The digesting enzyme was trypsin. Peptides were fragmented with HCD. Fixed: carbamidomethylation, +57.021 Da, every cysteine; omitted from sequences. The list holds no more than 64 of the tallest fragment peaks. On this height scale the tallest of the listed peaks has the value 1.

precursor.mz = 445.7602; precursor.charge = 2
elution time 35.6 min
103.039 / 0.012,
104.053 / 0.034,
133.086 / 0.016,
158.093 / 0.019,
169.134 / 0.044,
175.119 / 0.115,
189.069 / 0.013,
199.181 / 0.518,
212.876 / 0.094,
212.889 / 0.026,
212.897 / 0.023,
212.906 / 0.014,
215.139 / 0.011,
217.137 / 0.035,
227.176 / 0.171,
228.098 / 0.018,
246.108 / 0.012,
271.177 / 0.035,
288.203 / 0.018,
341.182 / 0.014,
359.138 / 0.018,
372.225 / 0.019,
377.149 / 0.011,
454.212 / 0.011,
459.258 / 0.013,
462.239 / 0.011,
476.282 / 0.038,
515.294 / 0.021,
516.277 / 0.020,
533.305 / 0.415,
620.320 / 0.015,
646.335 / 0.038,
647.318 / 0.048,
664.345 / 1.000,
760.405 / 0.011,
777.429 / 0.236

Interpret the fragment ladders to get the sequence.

Converting the precursor at m/z 445.7602 (2+) to neutral mass gives 889.506 Da.

y ladder as read from the C-terminus, with water plus a proton (19.018) as the base:
y1 175.119: +156.101 = R
y2 288.203: +113.084 = L/I
y4 476.282: +188.079 = tentatively G + M, or S + T, order unknown
y5 533.305: +57.023 = G
y6 664.345: +131.040 = M
y7 777.429: +113.084 = L/I
Difference between MH+ and the last y ion: 113.08 = L/I

The steps fix LLMG(188.079 Da)LR, where a mass stands for residues that they leave open. Each L may be isoleucine.

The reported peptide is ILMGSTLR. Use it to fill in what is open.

188.079 Da is ST, whose residues add up to 188.080.
The whole peptide comes to 889.506 Da, against 889.506 measured.

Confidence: high
Annotated peaks:
y1 175.12
y2 288.20
y4 476.28
y5 533.31
y6 664.35
y7 777.43
b2 227.18
y1-NH3 158.09
y2-NH3 271.18
y3-NH3 372.23
y4-NH3 459.26
y5-H2O 515.29
y5-NH3 516.28
y6-H2O 646.34
y6-NH3 647.32
y7-NH3 760.41
a2 199.18
int. MG 189.07
int. TL 215.14
int. GST-H2O 228.10
int. GST 246.11
int. MGST 377.15
immonium M 104.05